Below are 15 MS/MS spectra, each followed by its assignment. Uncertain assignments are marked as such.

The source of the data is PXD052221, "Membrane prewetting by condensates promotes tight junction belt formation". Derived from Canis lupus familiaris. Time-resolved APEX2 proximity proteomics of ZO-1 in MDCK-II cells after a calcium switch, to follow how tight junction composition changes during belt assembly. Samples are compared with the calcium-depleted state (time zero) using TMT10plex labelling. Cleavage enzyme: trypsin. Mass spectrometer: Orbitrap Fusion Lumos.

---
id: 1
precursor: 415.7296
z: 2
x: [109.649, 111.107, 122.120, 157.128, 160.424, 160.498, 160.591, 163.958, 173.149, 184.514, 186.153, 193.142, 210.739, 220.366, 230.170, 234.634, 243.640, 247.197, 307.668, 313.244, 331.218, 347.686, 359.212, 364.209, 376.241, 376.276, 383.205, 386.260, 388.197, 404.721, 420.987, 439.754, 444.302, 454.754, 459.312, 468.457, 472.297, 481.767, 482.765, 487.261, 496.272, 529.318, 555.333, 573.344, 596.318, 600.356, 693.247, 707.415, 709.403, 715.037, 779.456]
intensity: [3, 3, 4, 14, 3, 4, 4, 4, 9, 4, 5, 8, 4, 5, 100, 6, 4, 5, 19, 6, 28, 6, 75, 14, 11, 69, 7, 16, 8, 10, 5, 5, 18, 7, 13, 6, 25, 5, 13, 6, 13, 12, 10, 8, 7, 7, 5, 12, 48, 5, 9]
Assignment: unknown

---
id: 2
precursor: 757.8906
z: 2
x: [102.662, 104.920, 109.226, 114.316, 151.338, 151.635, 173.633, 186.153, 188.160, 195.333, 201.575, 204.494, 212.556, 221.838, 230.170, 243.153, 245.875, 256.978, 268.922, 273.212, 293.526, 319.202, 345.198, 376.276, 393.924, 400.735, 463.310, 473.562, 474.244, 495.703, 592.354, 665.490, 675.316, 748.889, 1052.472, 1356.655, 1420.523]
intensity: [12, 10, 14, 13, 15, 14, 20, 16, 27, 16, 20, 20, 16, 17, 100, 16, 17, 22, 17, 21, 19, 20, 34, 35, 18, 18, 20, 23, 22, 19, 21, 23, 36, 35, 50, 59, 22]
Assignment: [+229.1629]-DESNTFESK[+229.1629]
Estimated confidence: 0.85
Chemical formula: C59[13C]8H105N13[15N]2O24 | Calculated mass: 1513.7666 Da | Protein match: LIM domain 7 (LMO7, A0A8C0QLF0) | Protein's organism: Canis lupus
Fragment annotation: 230.17: whole tag | 1052.47: b7+ | 675.32: b4+ | 748.89: precursor-H2O++ | 376.28: y1+ | 345.20: b1+ | 474.24: b2+ | 592.35: y3+ | 463.31: y2+

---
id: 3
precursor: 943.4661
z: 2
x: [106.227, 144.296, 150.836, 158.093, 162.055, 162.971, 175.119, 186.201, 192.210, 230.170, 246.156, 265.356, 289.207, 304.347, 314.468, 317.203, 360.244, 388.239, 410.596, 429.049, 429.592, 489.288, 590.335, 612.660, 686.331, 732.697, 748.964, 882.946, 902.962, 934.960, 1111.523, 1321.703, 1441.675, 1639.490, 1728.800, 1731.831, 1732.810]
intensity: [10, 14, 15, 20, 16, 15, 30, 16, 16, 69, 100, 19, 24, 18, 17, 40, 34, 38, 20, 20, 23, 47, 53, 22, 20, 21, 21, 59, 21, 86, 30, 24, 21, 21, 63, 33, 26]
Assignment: no reliable match

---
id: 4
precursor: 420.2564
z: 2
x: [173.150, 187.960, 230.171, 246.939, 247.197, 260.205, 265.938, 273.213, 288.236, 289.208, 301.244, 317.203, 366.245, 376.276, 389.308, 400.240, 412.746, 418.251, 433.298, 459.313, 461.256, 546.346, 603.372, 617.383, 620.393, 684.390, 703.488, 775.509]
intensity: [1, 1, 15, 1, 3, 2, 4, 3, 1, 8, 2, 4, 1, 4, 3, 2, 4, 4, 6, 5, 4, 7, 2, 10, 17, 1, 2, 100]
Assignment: unknown

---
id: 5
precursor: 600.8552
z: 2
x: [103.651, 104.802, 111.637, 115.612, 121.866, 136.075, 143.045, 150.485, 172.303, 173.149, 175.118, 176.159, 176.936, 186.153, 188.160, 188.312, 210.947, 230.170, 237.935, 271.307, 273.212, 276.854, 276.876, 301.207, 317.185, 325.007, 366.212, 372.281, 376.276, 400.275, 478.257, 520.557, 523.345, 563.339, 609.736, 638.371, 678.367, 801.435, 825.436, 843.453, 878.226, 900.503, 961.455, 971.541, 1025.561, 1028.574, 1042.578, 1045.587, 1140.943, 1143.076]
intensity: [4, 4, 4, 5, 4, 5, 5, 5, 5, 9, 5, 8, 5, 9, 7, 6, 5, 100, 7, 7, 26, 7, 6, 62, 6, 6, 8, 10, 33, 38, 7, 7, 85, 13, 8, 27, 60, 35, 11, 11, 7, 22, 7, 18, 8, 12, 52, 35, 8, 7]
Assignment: unassigned

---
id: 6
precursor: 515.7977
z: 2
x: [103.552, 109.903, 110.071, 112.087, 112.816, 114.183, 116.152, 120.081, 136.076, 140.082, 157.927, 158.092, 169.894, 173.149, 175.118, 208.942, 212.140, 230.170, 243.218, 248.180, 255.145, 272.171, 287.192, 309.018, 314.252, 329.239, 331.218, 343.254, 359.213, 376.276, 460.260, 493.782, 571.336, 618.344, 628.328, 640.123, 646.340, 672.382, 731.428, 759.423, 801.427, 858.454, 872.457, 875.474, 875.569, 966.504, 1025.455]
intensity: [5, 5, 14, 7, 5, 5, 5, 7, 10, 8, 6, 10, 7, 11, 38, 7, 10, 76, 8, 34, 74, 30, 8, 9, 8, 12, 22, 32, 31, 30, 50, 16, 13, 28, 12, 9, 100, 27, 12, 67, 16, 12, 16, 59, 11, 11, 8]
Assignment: unknown

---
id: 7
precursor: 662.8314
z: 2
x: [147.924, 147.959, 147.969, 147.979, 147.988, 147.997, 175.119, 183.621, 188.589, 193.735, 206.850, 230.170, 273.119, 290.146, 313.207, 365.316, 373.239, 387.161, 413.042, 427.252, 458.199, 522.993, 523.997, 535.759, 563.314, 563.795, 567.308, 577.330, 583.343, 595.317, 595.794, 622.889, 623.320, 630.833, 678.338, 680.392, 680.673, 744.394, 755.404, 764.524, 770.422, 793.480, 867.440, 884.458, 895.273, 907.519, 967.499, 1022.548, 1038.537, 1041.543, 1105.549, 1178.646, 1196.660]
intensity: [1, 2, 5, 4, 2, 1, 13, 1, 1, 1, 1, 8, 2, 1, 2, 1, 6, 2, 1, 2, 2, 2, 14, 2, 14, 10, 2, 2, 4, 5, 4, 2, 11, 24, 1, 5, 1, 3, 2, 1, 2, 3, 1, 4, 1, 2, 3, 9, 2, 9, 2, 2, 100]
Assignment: not identified

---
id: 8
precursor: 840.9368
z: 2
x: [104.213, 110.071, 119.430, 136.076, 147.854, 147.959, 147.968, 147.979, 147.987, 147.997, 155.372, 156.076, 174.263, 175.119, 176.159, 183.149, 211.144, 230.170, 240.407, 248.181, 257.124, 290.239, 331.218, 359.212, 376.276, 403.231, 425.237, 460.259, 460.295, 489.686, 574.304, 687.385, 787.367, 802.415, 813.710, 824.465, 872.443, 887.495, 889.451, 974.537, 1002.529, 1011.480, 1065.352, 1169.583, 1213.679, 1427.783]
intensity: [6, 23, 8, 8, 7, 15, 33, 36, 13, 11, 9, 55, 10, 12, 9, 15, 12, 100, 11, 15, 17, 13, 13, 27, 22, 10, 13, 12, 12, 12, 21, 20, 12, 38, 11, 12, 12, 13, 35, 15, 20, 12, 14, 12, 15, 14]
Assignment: no confident match

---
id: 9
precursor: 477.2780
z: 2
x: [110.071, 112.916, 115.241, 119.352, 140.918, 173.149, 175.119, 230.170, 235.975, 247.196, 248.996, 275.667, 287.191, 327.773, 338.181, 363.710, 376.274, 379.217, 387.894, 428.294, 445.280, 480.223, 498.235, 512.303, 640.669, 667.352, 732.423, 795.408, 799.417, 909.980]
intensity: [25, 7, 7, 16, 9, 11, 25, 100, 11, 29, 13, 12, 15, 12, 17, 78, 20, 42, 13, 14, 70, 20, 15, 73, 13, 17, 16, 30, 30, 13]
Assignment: not identified

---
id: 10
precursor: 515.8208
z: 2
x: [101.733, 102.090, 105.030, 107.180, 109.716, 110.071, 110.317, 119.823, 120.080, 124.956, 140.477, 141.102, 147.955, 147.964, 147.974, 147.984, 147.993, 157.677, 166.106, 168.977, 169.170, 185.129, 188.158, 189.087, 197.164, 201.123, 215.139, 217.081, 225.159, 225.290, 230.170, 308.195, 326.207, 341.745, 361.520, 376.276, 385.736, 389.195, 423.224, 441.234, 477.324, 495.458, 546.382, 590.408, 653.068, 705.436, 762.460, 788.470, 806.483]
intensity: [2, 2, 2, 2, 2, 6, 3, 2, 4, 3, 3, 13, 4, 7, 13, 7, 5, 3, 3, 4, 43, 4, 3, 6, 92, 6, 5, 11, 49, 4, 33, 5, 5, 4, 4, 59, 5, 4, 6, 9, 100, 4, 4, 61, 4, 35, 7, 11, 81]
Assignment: no confident match

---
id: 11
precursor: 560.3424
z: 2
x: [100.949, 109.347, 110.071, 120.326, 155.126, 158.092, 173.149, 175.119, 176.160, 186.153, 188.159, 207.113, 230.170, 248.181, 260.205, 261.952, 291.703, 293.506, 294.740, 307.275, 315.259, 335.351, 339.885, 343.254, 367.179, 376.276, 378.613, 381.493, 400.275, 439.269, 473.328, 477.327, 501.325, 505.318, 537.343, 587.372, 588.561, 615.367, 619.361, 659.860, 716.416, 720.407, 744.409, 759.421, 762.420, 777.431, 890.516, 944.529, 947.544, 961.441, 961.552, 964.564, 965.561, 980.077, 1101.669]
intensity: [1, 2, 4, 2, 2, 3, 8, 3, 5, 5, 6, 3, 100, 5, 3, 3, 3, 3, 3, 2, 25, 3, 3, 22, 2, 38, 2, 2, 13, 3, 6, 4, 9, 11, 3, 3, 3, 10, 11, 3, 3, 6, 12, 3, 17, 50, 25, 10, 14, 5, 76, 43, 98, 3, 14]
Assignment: no confident match

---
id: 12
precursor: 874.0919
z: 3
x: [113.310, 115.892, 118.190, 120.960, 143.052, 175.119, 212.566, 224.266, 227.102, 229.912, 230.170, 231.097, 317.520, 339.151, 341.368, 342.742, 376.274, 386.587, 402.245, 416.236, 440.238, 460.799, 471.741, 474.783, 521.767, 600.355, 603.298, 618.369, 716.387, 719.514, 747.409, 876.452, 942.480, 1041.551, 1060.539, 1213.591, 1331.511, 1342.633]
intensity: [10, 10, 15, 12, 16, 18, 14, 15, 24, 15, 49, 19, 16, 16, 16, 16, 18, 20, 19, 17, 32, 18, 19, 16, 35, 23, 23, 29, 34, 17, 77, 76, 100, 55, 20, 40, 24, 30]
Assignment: [+229.1629]-VSTTEETTEAEGDVPELYHQR
Estimated confidence: 0.99
Chemical formula: C108[13C]4H175N28[15N]O43 | Calculated mass: 2619.2503 Da | Protein match: KIF-binding protein (A0A8C0NLY1) | Protein's organism: Canis lupus
Fragment annotation: 942.48: y7+ | 747.41: b5+ | 876.45: b6+ | 1041.55: y8+ | 230.17: whole tag | 1213.59: y10+ | 716.39: y5+ | 440.24: y3+ | 1342.63: y11+ | 618.37: b4+ | 227.10: int(PE) | 600.36: b4-H2O+ | 603.30: y4+ | 1060.54: b8-H2O+ | 231.10: int(TE) | 471.74: y7++ | 175.12: y1+

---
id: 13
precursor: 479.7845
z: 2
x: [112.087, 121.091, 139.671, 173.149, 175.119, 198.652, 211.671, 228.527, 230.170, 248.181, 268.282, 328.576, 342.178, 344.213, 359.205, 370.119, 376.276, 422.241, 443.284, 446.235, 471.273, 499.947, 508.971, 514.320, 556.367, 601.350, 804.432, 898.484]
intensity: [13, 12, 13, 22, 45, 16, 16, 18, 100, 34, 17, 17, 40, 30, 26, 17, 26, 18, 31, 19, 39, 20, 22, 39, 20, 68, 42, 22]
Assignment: no reliable match

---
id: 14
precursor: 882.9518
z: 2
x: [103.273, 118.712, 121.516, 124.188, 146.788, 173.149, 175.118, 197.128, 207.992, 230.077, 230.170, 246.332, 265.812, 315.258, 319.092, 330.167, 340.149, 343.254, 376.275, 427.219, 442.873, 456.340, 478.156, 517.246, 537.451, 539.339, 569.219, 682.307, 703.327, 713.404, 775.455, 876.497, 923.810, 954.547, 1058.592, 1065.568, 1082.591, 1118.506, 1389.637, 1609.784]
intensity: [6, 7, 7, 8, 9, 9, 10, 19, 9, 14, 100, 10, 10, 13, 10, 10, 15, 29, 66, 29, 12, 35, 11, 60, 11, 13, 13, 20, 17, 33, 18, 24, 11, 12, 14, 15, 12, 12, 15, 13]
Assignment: [+229.1629]-DGDWWTGAVGDK[+229.1629]
Estimated confidence: 0.90
Chemical formula: C74[13C]8H119N17[15N]2O24 | Calculated mass: 1763.8884 Da | Protein match: Intersectin-1 (ITSN1, A0A8C0T5U3) | Protein's organism: Canis lupus
Fragment annotation: 230.17: whole tag | 376.28: y1+ | 517.25: b3+ | 876.50: y7+ | 775.46: y6+ | 703.33: b4+ | 1389.64: b11+ | 1118.51: b8+

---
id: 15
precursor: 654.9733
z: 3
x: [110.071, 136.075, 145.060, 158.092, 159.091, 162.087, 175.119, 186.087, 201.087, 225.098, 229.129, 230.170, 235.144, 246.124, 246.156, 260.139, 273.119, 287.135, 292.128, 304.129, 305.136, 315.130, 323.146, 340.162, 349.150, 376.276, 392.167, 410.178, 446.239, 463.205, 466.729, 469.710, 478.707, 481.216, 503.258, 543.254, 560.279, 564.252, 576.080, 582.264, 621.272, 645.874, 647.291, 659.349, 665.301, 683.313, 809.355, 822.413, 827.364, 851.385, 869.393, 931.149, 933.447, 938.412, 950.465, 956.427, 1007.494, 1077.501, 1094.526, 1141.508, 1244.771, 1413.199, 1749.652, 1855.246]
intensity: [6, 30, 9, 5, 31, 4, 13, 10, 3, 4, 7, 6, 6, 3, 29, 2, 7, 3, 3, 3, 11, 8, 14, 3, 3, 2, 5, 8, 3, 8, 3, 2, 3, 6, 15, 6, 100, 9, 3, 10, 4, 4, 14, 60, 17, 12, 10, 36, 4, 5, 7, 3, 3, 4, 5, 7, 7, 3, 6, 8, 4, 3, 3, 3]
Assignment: no confident match